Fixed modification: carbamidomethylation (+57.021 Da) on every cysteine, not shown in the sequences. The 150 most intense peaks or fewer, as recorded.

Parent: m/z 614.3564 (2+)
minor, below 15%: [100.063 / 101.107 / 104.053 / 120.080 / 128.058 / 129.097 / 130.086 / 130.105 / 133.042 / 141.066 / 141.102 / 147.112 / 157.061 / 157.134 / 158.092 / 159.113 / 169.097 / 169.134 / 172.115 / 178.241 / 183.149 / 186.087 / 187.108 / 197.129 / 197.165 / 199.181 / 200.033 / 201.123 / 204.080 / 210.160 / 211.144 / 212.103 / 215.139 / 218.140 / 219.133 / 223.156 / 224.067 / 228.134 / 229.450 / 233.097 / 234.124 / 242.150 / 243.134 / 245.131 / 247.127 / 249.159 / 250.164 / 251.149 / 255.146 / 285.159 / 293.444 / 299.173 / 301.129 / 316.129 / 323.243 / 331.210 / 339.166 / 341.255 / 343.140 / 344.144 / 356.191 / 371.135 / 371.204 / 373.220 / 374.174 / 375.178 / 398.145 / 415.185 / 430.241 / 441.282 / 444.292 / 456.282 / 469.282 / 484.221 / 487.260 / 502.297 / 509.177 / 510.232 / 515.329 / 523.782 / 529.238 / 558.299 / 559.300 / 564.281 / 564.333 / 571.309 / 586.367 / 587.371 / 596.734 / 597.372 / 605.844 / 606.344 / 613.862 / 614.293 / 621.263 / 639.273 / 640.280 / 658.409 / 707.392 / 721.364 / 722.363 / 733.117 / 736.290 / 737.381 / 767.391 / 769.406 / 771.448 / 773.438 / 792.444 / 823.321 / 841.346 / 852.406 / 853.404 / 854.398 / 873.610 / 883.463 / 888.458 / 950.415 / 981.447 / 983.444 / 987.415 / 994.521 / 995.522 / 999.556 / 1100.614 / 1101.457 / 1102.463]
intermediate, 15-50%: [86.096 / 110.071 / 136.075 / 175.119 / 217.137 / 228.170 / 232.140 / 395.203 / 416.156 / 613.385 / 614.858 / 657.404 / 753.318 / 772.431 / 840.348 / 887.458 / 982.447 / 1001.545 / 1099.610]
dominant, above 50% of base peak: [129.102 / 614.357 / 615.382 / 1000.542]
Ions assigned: 175.119 (y1 +R) | 232.140 (y2 +G) | 331.210 (y3 +V) | 444.292 (y4 +I) | 515.329 (y5 +A) | 586.367 (y6 +A) | 657.404 (y7 +A) | 772.431 (y8 +N(+0.98)) | 887.458 (y9 +D) | 1000.542 (y10 +L) | 1099.610 (y11 +V) | 228.170 (b2 +KV) | 341.255 (b3 +L) | 456.282 (b4 +D) | 571.309 (b5 +N(+0.98)) | 158.092 (y1-17) | 210.160 (b2-18) | 211.144 (b2-17) | 323.243 (b3-18) | 767.391 (b8-17) | 101.107 (a1) | 605.844 (precursor-17^2) | 614.357 (precursor^2) | 344.144 (LDN(+0.98) internal) | 415.185 (LDN(+0.98)A internal) | 86.096 (imm. L/I) | 587.371 (y6 iso1) | 606.344 (precursor-17^2 iso1) | 614.858 (precursor^2 iso1) | 658.409 (y7 iso1) | 773.438 (y8 iso1) | 888.458 (y9 iso1) | 1001.545 (y10 iso1) | 1100.614 (y11 iso1)
ID: KVLDN(+0.98)AAAIVGR
Probability correct: 99%
Modifications: deamidation on N5
Monoisotopic mass: 1226.6983 Da
Share of listed intensity explained: 40%
Bond coverage: 11 of 11
Precursor neutral mass: 1226.698 Da
Stretches of unproven order: none

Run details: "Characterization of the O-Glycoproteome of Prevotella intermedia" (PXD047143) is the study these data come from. organism=Prevotella intermedia ATCC 25611 = DSM 20706. Sample details: strain: ATCC 25611. Digest: trypsin. The peptide ions were fragmented by HCD; the mass spectrometer was Orbitrap Fusion Lumos.